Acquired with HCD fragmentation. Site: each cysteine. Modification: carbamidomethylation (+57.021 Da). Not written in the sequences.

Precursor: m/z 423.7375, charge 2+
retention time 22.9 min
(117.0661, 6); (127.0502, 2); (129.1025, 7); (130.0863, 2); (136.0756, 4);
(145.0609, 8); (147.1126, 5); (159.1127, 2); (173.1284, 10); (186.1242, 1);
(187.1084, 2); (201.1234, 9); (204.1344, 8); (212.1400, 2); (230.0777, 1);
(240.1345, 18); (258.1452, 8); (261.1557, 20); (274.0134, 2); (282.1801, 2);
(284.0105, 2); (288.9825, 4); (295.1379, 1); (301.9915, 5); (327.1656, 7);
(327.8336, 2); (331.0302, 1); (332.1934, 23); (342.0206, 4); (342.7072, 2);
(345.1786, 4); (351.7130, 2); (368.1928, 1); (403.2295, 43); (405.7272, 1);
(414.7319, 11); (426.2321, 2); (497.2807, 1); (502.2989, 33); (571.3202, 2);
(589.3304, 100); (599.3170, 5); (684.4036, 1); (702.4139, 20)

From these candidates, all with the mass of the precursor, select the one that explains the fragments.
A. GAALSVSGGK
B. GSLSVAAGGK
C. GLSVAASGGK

Final answer: B, GSLSVAAGGK. Compare the matched b and y ions: 3 for A, 12 for B and 5 for C.

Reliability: 99%
Ions assigned: a2 117.0661 | b2-H2O 127.0502 | y1-H2O 129.1025 | y1-NH3 130.0863 | b2 145.0609 | y1 147.1126 | internal SL-CO 173.1284 | y2-H2O 186.1242 | y2-NH3 187.1084 | internal SL 201.1234 | y2 204.1344 | b3-H2O 240.1345 | b3 258.1452 | y3 261.1557 | b4-H2O 327.1656 | y4 332.1934 | y8-H2O²⁺ 342.7072 | b4 345.1786 | y8²⁺ 351.7130 | y5 403.2295 | precursor-H2O²⁺ 414.7319 | b5-H2O 426.2321 | y6 502.2989 | y7-H2O 571.3202 | y7 589.3304 | y8-H2O 684.4036 | y8 702.4139